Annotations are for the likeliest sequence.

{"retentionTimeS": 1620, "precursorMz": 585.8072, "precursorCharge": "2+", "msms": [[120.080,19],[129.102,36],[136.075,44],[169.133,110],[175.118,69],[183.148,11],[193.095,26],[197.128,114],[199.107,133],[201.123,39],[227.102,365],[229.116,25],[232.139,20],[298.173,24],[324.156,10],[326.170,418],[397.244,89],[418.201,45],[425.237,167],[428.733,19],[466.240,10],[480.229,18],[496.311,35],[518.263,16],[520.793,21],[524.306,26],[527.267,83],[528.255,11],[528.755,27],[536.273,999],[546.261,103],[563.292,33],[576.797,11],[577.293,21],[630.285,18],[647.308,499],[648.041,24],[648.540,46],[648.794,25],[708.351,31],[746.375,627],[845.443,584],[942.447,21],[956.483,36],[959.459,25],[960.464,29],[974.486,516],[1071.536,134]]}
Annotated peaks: y1 +R = 175.118 | y3 +NE = 418.201 | y4 +Q = 546.261 | y5 +T = 647.308 | y5^2 = 324.156 | y6 +V = 746.375 | y7 +V = 845.443 | y8 +E = 974.486 | y9 +P = 1071.536 | y9^2 = 536.273 | b2 +VP = 197.128 | b3 +E = 326.170 | b4 +V = 425.237 | b5 +V = 524.306 | y4-18 = 528.255 | y5-17 = 630.285 | y8-18 = 956.483 | y9-18^2 = 527.267 | a2 = 169.133 | a3 = 298.173 | a4 = 397.244 | a5 = 496.311 | prec-18^2 = 576.797 | prec-17^2 = 577.293 | internal PE-28 = 199.107 | internal VT = 201.123 | internal PE = 227.102 | internal EV = 229.116
Interpretation: VPEVVTQNER (confidence 0.99)
Matched intensity: 91%
Source protein: N-acetyllactosaminide beta-1,3-N-acetylglucosaminyltransferase 3 (B3GNT3, Q9Y2A9)

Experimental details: Derived from Homo sapiens. Fragmentation technique: HCD.